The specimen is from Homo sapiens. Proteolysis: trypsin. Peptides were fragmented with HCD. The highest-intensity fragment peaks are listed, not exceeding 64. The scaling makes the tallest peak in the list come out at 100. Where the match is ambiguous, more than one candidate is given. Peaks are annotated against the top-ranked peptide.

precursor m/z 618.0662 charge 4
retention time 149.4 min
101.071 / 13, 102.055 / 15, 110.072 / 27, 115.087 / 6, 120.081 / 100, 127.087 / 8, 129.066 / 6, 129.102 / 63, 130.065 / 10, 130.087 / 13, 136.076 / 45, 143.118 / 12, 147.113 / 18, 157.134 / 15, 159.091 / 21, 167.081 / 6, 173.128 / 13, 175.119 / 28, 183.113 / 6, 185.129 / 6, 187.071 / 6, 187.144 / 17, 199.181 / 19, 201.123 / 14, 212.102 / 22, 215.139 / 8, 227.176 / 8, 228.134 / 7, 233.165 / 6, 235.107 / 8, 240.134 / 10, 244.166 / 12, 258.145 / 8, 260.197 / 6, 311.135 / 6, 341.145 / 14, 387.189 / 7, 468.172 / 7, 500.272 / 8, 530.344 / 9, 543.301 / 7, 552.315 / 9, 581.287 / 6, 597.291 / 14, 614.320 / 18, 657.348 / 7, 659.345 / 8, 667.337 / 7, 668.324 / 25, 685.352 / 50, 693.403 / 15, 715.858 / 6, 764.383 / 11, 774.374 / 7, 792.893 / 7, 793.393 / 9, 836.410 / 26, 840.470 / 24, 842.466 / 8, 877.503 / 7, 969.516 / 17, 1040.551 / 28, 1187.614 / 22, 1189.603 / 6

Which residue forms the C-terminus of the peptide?
K (lysine).

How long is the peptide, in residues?
The peptide has 21 residues.

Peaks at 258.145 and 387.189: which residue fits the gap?
For a gap of 129.044, the match is glutamate (E), with residue mass 129.043.

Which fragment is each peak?
120.081 imm(F), 129.102 y1-H2O, 685.352 b6, 136.076 imm(Y), 1040.551 y8, 836.410 y14++, 668.324 b6-NH3, 840.470 y6, 212.102 internal PN, 1187.614 y9, 614.320 b5, 147.113 y1, 969.516 y7, 102.055 imm(E), 693.403 y5, 157.134 internal AI-CO, 597.291 b5-NH3, 341.145 internal PNE, 201.123 internal IS, 130.087 y1-NH3, 173.128 internal IS-CO, 764.383 y12++, 240.134 b2-H2O, 793.393 y13++ M+1, 530.344 y4, 258.145 b2, 500.272 b4, 228.134 internal LN, 792.893 y13++, 667.337 b6-H2O, 387.189 b3, 715.858 y11++, 185.129 internal AI, 260.197 y2, 183.113 internal IS-H2O, 581.287 internal FYNR

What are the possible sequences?
- KEELNAISGPNEFAEFYNRLK (confident, 99%)

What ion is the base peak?
The peak at m/z 120.081 is the ion imm(F), which here means the immonium ion of phenylalanine.

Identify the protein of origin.
Splicing factor 3A subunit 3 (SF3A3, Q12874), residues 69 to 89.

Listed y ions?
y1, y2, y4, y5, y6, y7, y8, y9, y11, y12, y13 and y14.